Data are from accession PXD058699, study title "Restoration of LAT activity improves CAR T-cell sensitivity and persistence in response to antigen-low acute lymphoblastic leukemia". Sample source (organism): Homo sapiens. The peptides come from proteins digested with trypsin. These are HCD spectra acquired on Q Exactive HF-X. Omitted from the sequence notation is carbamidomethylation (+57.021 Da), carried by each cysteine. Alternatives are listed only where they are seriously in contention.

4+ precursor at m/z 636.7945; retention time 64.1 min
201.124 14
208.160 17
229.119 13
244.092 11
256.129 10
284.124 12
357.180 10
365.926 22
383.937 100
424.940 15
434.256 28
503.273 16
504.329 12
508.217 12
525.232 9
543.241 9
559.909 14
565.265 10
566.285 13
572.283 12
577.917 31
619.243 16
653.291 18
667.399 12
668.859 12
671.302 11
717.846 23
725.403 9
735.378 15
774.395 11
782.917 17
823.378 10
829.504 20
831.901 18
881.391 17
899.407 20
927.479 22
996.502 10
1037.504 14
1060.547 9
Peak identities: y2 +GK(+4) at 208.160 | y4 +PE at 434.256 | y8 at 927.479 | y14++ at 823.378 | b3 +GPT at 256.129 | b4 +T at 357.180 | b6 +GE at 543.241 | b8 +GA at 671.302 | b10 +LD at 899.407 | y5-H3PO4 at 503.273 | y8-H3PO4 at 829.504 | y9-H3PO4 at 996.502 | y13-H3PO4++ at 717.846 | y14-H3PO4++ at 774.395 | y15-H3PO4++ at 831.901 | b6-H2O at 525.232 | b8-H2O at 653.291 | internal-LS at 201.124 | internal-LD at 229.119 | internal-GEG at 244.092 | internal-PEG at 284.124
Best match: GPTTGEGALDLSDVHS(ph)PPK(+4)S(ph)PEGK(+4) (90%); or GPTTGEGALDLS(ph)DVHSPPK(+4)S(ph)PEGK(+4) (10%)
Positional isomers that this scan does not fully resolve.
PTMs: phosphorylation on S16, a SILAC label on K19, phosphorylation on S20 and a SILAC label on K24 | Formula: C101H156[2H]8N28O44P2 | Precursor mass error: +2.2 ppm | Intensity explained: 47% | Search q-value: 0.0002 | Protein: Centrosomal protein 43 (CEP43, O95684) | Taxon: Homo sapiens | Neutral mass: 2543.149 Da | Residues the ladder does not order: G1-T3, G5-E6, G7-A8, L9-D10, L11-S16, P17-S20, P21-E22, G23-K24